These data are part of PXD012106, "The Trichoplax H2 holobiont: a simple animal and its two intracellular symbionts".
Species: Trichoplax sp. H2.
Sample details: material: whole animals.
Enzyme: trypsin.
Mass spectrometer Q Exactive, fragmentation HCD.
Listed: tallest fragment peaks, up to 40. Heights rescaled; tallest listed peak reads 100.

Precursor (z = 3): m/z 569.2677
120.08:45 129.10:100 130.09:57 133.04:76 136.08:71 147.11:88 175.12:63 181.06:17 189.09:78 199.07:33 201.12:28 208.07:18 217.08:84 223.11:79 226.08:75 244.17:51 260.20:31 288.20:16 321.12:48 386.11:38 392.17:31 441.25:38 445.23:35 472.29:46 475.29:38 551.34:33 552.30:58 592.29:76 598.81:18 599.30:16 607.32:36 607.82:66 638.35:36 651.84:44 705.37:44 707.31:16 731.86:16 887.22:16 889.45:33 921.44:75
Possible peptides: {"ENC[+57.0215]AQTLNHYSQLK": 0.99}
Calculated mass: 1704.7890 Da; Error: -4.5 ppm; Explained intensity: 48%; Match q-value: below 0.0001; Residues whose order the peaks leave open: E1-N2, A4-Q5, T6-L7, N8-H9, S11-Q12
Peak identities:
- 129.10: y1-H2O
- 130.09: y1-NH3
- 133.04: imm. C(cam)
- 136.08: imm. Y
- 147.11: y1
- 226.08: b2-H2O
- 260.20: y2
- 386.11: b3-H2O
- 445.23: y7²⁺
- 475.29: y4
- 552.30: y9²⁺
- 607.32: y10-H2O²⁺
- 607.82: y10-NH3²⁺
- 638.35: y5
- 651.84: y11²⁺
- 731.86: y12²⁺
- 889.45: y7